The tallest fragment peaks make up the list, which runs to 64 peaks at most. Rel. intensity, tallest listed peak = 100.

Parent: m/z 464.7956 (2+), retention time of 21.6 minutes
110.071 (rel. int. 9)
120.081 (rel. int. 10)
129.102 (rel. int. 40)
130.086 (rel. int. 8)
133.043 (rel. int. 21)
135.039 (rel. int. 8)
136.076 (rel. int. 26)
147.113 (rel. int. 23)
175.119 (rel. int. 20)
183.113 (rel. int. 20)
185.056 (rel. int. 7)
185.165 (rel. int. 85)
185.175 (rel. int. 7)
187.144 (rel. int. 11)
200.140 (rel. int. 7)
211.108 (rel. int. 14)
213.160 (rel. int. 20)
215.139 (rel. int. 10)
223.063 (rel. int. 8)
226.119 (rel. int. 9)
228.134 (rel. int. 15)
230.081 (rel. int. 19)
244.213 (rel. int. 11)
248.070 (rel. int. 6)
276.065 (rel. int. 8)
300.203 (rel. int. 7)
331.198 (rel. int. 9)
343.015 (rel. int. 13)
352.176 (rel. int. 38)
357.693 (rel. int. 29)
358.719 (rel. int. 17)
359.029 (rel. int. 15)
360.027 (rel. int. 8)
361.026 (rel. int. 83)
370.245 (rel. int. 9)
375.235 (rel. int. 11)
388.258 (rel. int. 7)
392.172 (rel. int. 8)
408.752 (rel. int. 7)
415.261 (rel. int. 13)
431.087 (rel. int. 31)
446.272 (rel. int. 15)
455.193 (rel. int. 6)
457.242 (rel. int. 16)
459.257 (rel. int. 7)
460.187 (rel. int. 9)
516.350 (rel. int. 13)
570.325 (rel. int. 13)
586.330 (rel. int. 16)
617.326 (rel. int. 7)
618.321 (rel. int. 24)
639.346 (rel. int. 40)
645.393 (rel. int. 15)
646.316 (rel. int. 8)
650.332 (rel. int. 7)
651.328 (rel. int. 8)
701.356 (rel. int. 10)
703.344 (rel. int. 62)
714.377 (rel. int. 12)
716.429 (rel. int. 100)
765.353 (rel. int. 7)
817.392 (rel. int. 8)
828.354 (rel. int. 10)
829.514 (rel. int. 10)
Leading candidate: VIAEKQIK
P(correct): 0.99
Alternative assignments: n/a
Theoretical neutral mass: 927.5753 Da
Precursor mass error: +1.4 ppm
Share of listed intensity explained: 33%
Bond coverage: 6 of 7
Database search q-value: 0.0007
Source protein: pyruvate dehydrogenase (NADP(+)) (EHI_051060, C4LTX6)
Residues: 527-534
Species: Entamoeba histolytica
Measured neutral mass: 927.577 Da
Fragment ions:
y1: 147.113
y3: 388.258
y4: 516.350
y5: 645.393
y6: 716.429
y6^2: 358.719
y7: 829.514
y7^2: 415.261
b2: 213.160
y1-H2O: 129.102
y1-NH3: 130.086
y3-H2O: 370.245
a2: 185.165
int(AEKQ): 457.242
Looks chimeric with: C(+57.02)DGM(+15.99)ASLR, 2+, precursor 463.20. Ions: y1 175.119, b2 276.065, y3 375.235, y4 446.272, y6 650.332, y7 765.353

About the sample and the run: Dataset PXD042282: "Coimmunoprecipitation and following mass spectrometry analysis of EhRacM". This sample is of Entamoeba histolytica HM-1:IMSS origin. Recorded for this sample: strain: HM-1:IMSS; material: trophozoites; genotype: empty vector (pEhEx-HA mock); treatment: DSP crosslinking; medium: BIS medium; extract: anti-HA co-immunoprecipitation eluate. Proteolysis: trypsin. The experiment used Orbitrap Fusion Lumos as its mass spectrometer.